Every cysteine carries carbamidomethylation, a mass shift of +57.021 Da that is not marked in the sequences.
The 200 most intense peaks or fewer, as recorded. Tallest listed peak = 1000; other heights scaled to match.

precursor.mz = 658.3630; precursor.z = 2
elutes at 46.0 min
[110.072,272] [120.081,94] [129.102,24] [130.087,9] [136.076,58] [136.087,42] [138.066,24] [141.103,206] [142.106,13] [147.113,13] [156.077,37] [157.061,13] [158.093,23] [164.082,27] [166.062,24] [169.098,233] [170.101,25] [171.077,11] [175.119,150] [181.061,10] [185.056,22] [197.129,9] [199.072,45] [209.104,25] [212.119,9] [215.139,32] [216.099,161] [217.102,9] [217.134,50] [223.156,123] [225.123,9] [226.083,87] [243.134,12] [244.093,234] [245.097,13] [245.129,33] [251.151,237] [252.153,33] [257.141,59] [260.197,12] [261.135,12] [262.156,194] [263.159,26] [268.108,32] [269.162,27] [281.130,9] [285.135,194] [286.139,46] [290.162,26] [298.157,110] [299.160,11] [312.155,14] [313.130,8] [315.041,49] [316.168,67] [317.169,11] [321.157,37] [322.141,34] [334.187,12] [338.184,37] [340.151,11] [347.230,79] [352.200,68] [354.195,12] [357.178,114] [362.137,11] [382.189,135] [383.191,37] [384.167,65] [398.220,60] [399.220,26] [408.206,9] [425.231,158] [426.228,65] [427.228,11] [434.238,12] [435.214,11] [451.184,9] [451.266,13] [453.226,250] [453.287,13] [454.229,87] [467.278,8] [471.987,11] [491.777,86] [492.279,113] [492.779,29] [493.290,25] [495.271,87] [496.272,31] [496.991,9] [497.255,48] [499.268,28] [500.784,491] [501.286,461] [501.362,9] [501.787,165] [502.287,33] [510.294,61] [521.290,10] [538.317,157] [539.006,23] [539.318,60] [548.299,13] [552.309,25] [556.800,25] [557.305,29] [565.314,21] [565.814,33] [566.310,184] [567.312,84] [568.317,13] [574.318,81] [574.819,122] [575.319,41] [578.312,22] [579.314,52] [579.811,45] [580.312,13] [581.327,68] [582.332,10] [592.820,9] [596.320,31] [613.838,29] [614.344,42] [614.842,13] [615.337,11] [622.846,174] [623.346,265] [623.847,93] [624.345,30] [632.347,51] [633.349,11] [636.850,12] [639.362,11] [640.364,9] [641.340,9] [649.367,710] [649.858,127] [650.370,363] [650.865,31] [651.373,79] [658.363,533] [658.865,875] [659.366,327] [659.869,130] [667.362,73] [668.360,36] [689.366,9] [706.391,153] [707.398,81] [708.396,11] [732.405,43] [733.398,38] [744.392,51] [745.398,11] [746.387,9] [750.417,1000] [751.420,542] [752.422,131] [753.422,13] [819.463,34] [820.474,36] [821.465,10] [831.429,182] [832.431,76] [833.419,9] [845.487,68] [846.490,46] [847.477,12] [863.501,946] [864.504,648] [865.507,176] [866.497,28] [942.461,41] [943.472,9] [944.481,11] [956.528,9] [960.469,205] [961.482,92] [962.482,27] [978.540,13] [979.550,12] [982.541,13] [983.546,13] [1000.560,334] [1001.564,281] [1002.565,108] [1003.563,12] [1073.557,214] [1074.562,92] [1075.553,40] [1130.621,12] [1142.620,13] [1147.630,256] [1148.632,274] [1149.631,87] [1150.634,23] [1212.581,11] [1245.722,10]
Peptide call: APFHLTPTLYR (confidence 99%)
Mass error: +2.3 ppm
Share of listed intensity explained: 69%
Cleavages seen: 9 of 10
From protein: Protocadherin-12 (PCDH12, Q9NPG4)
Residues: 814-824
Protein's organism: Homo sapiens
Precursor neutral mass: 1314.711 Da
Annotated peaks:
110.072 → H immonium
120.081 → F immonium
136.076 → Y immonium
141.103 → a_2
142.106 → a_2 isotope
158.093 → y_1-NH3
169.098 → b_2
170.101 → b_2 isotope
175.119 → y_1
197.129 → internal LT-H2O
215.139 → internal LT
217.134 → internal PF-CO
223.156 → internal HL-CO
245.129 → internal PF
251.151 → internal HL
252.153 → internal HL isotope
257.141 → internal FH-CO
285.135 → internal FH
286.139 → internal FH isotope
298.157 → b_3-H2O
299.160 → b_3-H2O isotope
316.168 → b_3
317.169 → b_3 isotope
321.157 → y_2-NH3
334.187 → internal HLT-H2O
338.184 → y_2
352.200 → internal HLT
382.189 → internal PFH
383.191 → internal PFH isotope
398.220 → internal FHL
399.220 → internal FHL isotope
425.231 → a_4
434.238 → y_3-NH3
435.214 → b_4-H2O
451.266 → y_3
453.226 → b_4
454.229 → b_4 isotope
491.777 → y_8-H2O++
495.271 → internal PFHL
496.272 → internal PFHL isotope
499.268 → internal FHLT
500.784 → y_8++
501.286 → y_8++ isotope
501.787 → y_8++ 2nd isotope
502.287 → y_8++ 3rd isotope
538.317 → a_5
539.318 → a_5 isotope
548.299 → b_5-H2O
565.314 → y_9-H2O++
566.310 → b_5
567.312 → b_5 isotope
568.317 → b_5 2nd isotope
574.318 → y_9++
596.320 → internal PFHLT
613.838 → y_10-H2O++
614.344 → y_10-H2O++ isotope
614.842 → y_10-H2O++ 2nd isotope
622.846 → y_10++
623.346 → y_10++ isotope
623.847 → y_10++ 2nd isotope
624.345 → y_10++ 3rd isotope
632.347 → y_5-NH3
633.349 → y_5-NH3 isotope
639.362 → a_6
649.367 → y_5
650.370 → y_5 isotope
651.373 → y_5 2nd isotope
658.363 → parent++
667.362 → b_6
668.360 → b_6 isotope
732.405 → y_6-H2O
750.417 → y_6
751.420 → y_6 isotope
752.422 → y_6 2nd isotope
753.422 → y_6 3rd isotope
845.487 → y_7-H2O
846.490 → y_7-H2O isotope
863.501 → y_7
864.504 → y_7 isotope
865.507 → y_7 2nd isotope
978.540 → b_9
979.550 → b_9 isotope
982.541 → y_8-H2O
983.546 → y_8-H2O isotope
1000.560 → y_8
1001.564 → y_8 isotope
1002.565 → y_8 2nd isotope
1003.563 → y_8 3rd isotope
1147.630 → y_9
1148.632 → y_9 isotope
1149.631 → y_9 2nd isotope
1150.634 → y_9 3rd isotope

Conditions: The sample analysed here came from Homo sapiens. The fragmentation method was HCD.